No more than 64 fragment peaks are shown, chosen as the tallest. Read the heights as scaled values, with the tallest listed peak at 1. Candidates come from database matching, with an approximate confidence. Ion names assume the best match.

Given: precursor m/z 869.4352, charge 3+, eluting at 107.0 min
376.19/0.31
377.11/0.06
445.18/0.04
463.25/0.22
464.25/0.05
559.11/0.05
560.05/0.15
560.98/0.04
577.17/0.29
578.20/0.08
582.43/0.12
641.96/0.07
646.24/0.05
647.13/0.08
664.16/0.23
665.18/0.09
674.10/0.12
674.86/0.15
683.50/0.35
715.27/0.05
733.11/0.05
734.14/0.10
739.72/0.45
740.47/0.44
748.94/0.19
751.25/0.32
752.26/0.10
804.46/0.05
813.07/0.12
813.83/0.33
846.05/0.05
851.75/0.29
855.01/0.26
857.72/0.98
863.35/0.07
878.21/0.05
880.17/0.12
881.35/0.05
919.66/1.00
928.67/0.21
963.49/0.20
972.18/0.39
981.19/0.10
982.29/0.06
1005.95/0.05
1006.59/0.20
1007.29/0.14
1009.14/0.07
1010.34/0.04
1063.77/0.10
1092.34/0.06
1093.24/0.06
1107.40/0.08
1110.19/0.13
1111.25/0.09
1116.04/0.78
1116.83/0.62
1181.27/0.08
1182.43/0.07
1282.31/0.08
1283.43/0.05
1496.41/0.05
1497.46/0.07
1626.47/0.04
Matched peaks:
376.19	y1 +K[+229.1629]
463.25	y2 +S
577.17	y3 +N
664.16	y4 +S
751.25	y5 +S
880.17	y6 +E
981.19	y7 +T
878.21	b6
1009.14	b7 +M
1181.27	b9 +TA
1282.31	b10 +T
641.96	b10++
813.83	b13++ +TLE
928.67	b15++ +TE
972.18	b16++ +S
1116.04	b19++ +SNS
445.18	y2-H2O
559.11	y3-H2O
560.05	y3-NH3
646.24	y4-H2O
647.13	y4-NH3
733.11	y5-H2O
734.14	y5-NH3
683.50	b11-H2O++
804.46	b13-H2O++
855.01	b14-H2O++
1006.59	b17-H2O++
739.72	b12-H2O++ or y12-H2O++
748.94	y12++ or b12++
1063.77	b18-H2O++ or b18-NH3++
1110.19	y8 or b8
377.11	y1 13C
464.25	y2 13C
560.98	y3-NH3 13C
578.20	y3 13C
665.18	y4 13C
752.26	y5 13C
881.35	y6 13C
982.29	y7 13C
1010.34	b7 13C
1182.43	b9 13C
1283.43	b10 13C
Best hit: [+229.1629]-GLDYAEMTATTLETESSNSK[+229.1629] [near certain]
Monoisotopic mass: 2605.2835 Da
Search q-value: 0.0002
Taxon: Mus musculus
Order not shown by the fragments: G1-E6, T8-A9, T11-E13

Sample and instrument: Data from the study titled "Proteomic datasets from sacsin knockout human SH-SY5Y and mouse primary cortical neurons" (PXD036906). The sample material stems from Mus musculus. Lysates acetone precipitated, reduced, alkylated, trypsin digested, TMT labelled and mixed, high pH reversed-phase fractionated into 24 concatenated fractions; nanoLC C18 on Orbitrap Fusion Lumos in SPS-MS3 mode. Proteolytic enzyme: trypsin. MS/MS fragmentation: CID. Low-resolution MS/MS; allow 0.5 m/z on fragment masses.